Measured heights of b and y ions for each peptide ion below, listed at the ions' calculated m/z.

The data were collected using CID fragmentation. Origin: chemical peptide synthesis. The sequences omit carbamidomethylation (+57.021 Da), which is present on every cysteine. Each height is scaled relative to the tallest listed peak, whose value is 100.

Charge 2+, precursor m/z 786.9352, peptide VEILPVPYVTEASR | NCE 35
(229.12, 4) <b2>
(342.20, 20) <b3>
(455.29, 15) <b4>
(462.23, 1) <y4>
(552.34, 1) <b5>
(559.80, 7) <y10++>
(563.28, 2) <y5>
(616.34, 8) <y11++>
(651.41, 11) <b6>
(672.88, 4) <y12++>
(922.46, 25) <y8>
(1010.59, 1) <b9>
(1021.53, 3) <y9>
(1118.58, 100) <y10>
(1231.67, 6) <y11>
(1344.75, 2) <y12>

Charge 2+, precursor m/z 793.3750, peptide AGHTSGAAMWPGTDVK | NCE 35
(246.18, 4) <y2>
(266.12, 3) <b3>
(361.21, 2) <y3>
(367.17, 7) <b4>
(454.20, 5) <b5>
(462.26, 1) <y4>
(511.23, 3) <b6>
(519.28, 4) <y5>
(534.24, 1) <b11++>
(582.26, 14) <b7>
(616.33, 84) <y6>
(653.30, 16) <b8>
(660.82, 1) <y13++>
(670.79, 2) <b14++>
(720.32, 36) <b15++>
(729.35, 47) <y14++>
(757.86, 5) <y15++>
(784.34, 100) <b9>
(802.41, 25) <y7>
(933.45, 22) <y8>
(970.42, 74) <b10>
(1004.49, 30) <y9>
(1067.47, 3) <b11>
(1075.52, 10) <y10>
(1124.49, 1) <b12>
(1132.55, 24) <y11>
(1219.58, 27) <y12>
(1225.54, 3) <b13>
(1320.63, 16) <y13>
(1340.57, 15) <b14>
(1439.64, 6) <b15>

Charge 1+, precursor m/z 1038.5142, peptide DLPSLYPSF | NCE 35
(350.17, 5) <y3>
(513.23, 22) <y4>
(526.29, 5) <b5>
(626.32, 4) <y5>
(689.35, 100) <b6>
(786.40, 3) <b7>
(810.40, 40) <y7>
(873.44, 5) <b8>

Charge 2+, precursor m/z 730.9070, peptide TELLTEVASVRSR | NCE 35
(231.10, 11) <b2>
(262.15, 5) <y2>
(338.20, 2) <y6++>
(344.18, 15) <b3>
(387.73, 7) <y7++>
(418.25, 4) <y3>
(452.25, 4) <y8++>
(457.27, 5) <b4>
(502.78, 8) <y9++>
(517.32, 3) <y4>
(558.31, 3) <b5>
(559.32, 11) <y10++>
(600.34, 1) <b11++>
(604.35, 9) <y5>
(615.86, 100) <y11++>
(643.85, 1) <b12++>
(675.39, 14) <y6>
(680.38, 4) <y12++>
(687.36, 7) <b6>
(774.46, 20) <y7>
(786.42, 3) <b7>
(857.46, 2) <b8>
(903.50, 7) <y8>
(944.49, 6) <b9>
(1004.55, 13) <y9>
(1117.63, 4) <y10>
(1199.66, 7) <b11>
(1230.72, 1) <y11>
(1286.70, 7) <b12>

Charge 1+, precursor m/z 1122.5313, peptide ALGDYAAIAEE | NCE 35
(357.18, 2) <b4>
(520.24, 2) <b5>
(532.26, 5) <y5>
(591.28, 15) <b6>
(603.30, 8) <y6>
(662.31, 42) <b7>
(766.36, 3) <y7>
(775.40, 100) <b8>
(846.44, 59) <b9>
(938.41, 2) <y9>
(975.48, 68) <b10>

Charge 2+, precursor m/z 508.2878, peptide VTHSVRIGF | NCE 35
(166.09, 1) <y1>
(201.12, 2) <b2>
(223.11, 1) <y2>
(338.18, 6) <b3>
(340.70, 2) <b6++>
(397.24, 4) <b7++>
(408.23, 100) <y7++>
(425.21, 11) <b4>
(458.75, 17) <y8++>
(492.29, 5) <y4>
(591.36, 7) <y5>
(678.39, 23) <y6>
(680.38, 3) <b6>
(815.45, 8) <y7>

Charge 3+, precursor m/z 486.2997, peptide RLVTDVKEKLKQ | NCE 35
(147.08, 3) <y1>
(275.17, 1) <y2>
(369.26, 2) <b3>
(387.25, 9) <y6++>
(388.26, 3) <y3>
(436.78, 100) <y7++>
(471.27, 3) <b8++>
(516.35, 4) <y4>
(535.32, 3) <b9++>
(585.34, 95) <b5>
(591.86, 11) <b10++>
(645.39, 15) <y5>
(655.91, 42) <b11++>
(684.40, 10) <b6>
(773.49, 2) <y6>
(812.50, 1) <b7>

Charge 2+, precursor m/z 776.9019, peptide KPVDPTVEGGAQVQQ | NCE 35
(275.14, 12) <y2>
(325.22, 12) <b3>
(374.20, 10) <y3>
(440.25, 33) <b4>
(490.76, 5) <b10++>
(502.26, 10) <y4>
(526.27, 7) <b11++>
(573.30, 12) <y5>
(590.30, 21) <b12++>
(630.32, 19) <y6>
(638.35, 14) <b6>
(639.84, 29) <b13++>
(687.34, 36) <y7>
(703.87, 88) <b14++>
(737.42, 57) <b7>
(816.38, 31) <y8>
(866.46, 38) <b8>
(915.45, 10) <y9>
(923.48, 12) <b9>
(980.50, 10) <b10>
(1016.50, 2) <y10>
(1051.54, 29) <b11>
(1113.55, 36) <y11>
(1179.60, 33) <b12>
(1228.58, 12) <y12>
(1278.67, 100) <b13>
(1327.65, 2) <y13>
(1406.73, 17) <b14>

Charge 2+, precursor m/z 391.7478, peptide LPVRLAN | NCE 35
(133.06, 6) <y1>
(204.10, 1) <y2>
(211.14, 6) <b2>
(310.21, 2) <b3>
(317.18, 2) <y3>
(325.72, 13) <b6++>
(335.21, 100) <y6++>
(466.31, 2) <b4>
(473.28, 5) <y4>
(572.35, 20) <y5>
(579.40, 2) <b5>
(650.43, 15) <b6>
(669.40, 17) <y6>